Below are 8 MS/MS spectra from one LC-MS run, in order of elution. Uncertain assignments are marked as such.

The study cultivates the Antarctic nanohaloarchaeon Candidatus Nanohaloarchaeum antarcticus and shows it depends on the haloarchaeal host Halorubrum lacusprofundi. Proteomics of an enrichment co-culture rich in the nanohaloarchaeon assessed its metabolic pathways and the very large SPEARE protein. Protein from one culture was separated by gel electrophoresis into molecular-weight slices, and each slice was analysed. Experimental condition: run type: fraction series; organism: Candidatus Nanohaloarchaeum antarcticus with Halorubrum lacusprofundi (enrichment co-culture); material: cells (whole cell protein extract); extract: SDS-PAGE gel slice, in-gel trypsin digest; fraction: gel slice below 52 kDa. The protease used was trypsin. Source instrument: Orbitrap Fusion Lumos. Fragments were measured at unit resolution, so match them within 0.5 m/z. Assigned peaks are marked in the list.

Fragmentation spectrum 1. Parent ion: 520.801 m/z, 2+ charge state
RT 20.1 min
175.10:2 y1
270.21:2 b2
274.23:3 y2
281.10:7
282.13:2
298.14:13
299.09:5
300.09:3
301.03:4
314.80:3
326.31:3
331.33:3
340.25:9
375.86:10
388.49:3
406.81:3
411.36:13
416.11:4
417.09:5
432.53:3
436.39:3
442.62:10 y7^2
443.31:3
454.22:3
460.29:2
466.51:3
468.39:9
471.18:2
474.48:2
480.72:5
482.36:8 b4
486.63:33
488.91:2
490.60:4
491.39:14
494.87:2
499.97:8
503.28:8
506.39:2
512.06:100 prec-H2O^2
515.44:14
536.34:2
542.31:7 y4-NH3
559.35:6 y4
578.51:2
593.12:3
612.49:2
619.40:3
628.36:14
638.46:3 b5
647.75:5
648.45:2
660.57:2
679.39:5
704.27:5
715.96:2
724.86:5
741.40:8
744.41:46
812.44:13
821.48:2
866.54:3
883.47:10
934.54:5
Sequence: RLPDREVR
Confidence: leaning

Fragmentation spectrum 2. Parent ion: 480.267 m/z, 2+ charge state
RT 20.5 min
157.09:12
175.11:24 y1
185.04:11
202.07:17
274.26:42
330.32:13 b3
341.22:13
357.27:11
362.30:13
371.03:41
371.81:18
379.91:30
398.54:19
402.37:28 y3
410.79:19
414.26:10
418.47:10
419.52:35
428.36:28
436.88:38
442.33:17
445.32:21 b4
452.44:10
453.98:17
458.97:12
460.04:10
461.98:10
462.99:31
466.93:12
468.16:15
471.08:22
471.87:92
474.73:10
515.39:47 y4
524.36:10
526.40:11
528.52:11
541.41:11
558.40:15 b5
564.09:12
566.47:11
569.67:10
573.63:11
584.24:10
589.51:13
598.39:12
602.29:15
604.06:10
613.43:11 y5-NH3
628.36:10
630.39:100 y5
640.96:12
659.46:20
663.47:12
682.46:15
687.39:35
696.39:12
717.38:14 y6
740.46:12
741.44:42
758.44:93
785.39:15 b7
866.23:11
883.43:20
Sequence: EISDIARR
Confidence: tentative

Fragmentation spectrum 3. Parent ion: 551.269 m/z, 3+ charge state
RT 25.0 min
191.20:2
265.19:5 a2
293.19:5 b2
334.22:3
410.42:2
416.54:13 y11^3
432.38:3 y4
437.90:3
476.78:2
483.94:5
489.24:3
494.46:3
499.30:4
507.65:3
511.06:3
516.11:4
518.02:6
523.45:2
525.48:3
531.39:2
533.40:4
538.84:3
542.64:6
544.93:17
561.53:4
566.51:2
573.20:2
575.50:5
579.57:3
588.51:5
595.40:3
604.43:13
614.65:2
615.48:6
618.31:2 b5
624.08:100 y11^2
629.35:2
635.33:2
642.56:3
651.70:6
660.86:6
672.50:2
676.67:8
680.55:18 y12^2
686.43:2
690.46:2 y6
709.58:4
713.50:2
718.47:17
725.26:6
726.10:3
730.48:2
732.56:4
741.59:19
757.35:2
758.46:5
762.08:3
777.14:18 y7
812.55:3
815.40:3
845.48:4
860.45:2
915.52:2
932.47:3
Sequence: EYIPDRTSEEVSRA
Confidence: fairly confident
Elemental formula: C69H110N20O27; Cleavages seen: 6 of 13

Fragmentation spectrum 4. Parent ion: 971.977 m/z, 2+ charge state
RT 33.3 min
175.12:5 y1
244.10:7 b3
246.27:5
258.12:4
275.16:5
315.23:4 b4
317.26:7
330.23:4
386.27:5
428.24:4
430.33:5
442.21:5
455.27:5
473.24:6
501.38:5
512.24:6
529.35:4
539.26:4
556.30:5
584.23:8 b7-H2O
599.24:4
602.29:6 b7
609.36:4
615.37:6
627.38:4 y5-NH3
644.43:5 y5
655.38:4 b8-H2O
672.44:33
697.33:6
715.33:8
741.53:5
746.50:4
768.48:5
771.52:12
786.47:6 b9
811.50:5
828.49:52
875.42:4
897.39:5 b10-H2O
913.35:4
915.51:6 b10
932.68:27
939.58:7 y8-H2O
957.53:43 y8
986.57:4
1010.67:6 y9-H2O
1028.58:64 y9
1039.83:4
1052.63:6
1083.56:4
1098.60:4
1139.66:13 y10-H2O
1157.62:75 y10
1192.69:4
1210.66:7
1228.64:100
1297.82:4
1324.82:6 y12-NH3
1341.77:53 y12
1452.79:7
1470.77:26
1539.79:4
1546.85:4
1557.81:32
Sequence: DAGADGDALEAVVDRVVDR
Confidence: fairly confident
Elemental formula: C79H131N25O32; Cleavages seen: 8 of 18

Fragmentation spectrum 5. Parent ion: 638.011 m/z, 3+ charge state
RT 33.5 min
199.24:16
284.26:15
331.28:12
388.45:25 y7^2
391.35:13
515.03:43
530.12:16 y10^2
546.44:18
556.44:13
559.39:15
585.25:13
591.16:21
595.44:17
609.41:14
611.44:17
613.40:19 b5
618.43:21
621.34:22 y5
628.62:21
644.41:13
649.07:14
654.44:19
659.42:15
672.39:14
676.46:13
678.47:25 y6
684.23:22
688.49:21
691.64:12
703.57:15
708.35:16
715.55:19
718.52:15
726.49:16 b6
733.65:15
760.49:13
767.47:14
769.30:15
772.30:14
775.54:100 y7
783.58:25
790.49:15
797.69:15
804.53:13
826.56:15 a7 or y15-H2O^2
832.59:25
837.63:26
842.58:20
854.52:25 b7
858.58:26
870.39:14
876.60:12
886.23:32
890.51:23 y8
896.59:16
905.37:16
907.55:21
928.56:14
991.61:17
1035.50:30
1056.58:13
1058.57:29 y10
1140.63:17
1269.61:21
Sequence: ELKLEIQPADPGSYVPR
Confidence: fairly confident
Elemental formula: C86H138N22O27; Cleavages seen: 7 of 16

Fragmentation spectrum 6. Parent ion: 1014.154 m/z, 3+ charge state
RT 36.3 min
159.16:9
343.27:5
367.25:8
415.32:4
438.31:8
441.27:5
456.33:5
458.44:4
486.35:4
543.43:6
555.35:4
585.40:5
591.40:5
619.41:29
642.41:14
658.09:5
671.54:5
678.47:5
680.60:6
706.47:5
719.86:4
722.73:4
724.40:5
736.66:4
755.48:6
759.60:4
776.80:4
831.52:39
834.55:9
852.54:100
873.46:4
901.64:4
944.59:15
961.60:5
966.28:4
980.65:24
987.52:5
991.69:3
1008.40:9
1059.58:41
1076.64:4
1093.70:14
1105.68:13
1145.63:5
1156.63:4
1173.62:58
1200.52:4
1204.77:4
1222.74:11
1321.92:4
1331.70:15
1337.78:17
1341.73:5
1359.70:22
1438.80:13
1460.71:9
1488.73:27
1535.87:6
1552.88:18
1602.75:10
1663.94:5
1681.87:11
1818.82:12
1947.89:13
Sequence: no peptide assigned

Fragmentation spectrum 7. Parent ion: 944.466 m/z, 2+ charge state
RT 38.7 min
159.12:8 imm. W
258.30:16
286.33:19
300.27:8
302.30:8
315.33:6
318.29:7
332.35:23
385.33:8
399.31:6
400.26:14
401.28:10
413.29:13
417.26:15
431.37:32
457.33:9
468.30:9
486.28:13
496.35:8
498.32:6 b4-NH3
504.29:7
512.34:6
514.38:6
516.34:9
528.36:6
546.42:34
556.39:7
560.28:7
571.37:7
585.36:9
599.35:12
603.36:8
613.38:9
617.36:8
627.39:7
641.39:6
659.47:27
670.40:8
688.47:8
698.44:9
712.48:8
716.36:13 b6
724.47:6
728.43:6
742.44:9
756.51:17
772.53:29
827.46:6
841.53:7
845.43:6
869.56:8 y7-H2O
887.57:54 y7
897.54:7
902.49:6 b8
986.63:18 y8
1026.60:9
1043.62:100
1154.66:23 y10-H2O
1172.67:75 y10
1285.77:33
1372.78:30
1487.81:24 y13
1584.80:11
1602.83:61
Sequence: [Acetyl]-GDWNNSDAVEPIFILR
Confidence: tentative

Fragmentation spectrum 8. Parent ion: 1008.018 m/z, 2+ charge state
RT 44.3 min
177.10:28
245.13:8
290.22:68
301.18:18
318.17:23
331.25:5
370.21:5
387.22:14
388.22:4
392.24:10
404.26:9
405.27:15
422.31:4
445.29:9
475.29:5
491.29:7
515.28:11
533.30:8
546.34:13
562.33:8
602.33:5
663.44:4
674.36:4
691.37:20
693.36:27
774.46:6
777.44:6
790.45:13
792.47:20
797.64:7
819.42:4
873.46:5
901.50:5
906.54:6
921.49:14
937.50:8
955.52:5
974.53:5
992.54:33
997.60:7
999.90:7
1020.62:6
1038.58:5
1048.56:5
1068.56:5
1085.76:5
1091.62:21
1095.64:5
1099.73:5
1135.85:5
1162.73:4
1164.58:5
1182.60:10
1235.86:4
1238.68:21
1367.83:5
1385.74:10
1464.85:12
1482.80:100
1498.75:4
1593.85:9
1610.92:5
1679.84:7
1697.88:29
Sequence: none found